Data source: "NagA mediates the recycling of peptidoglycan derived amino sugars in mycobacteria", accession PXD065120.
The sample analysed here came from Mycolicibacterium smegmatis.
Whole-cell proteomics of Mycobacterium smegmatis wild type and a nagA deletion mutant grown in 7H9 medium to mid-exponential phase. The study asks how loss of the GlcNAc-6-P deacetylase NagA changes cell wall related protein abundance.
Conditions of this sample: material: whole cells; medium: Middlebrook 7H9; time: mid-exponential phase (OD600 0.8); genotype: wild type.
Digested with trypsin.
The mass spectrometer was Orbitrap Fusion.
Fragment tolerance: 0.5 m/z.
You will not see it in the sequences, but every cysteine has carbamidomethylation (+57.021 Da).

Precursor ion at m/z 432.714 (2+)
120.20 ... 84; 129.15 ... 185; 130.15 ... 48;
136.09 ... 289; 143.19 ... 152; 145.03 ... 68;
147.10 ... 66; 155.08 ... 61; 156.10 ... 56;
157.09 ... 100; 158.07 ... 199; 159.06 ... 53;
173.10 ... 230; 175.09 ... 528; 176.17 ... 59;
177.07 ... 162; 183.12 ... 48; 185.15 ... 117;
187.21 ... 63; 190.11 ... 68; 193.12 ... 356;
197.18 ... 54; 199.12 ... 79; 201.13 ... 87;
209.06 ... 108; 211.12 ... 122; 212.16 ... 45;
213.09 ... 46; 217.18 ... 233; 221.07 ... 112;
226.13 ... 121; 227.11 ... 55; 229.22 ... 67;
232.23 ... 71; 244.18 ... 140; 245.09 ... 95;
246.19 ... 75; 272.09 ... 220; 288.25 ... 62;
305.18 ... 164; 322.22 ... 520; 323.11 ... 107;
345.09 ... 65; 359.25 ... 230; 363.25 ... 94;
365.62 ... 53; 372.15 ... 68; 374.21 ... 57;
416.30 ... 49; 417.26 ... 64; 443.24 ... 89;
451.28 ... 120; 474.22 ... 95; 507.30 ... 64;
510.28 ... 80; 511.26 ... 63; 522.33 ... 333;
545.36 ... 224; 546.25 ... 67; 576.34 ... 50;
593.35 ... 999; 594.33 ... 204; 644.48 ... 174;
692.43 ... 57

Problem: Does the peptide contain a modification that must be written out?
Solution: Modifications to report: none.

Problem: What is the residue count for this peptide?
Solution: Residues: 8.

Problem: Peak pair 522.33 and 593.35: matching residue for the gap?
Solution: Gap of 71.02 observed, consistent with residue mass 71.04 for alanine (A).

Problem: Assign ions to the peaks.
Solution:
y1+ 175.09
y2+ 322.22
y3+ 451.28
y4+ 522.33
y5+ 593.35
y6+ 692.43
b2+ 173.10
b3+ 272.09
y1-H2O+ 157.09
y2-NH3+ 305.18
y5-NH3+ 576.34
b2-H2O+ 155.08
a2+ 145.03
a3+ 244.18
Imm-F 120.20
y5+ iso1 594.33

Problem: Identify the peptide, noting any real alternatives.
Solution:
#1 DGVAAEFR (99%)

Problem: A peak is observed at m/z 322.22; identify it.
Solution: Identity of m/z 322.22: y2+ - the last 2 residues (FR), charge 1+.

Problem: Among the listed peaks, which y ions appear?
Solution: y1, y2, y3, y4, y5 and y6.

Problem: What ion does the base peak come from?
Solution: The peak at m/z 593.35 is assigned to y5+, which represents the last 5 residues (AAEFR), charge 1+.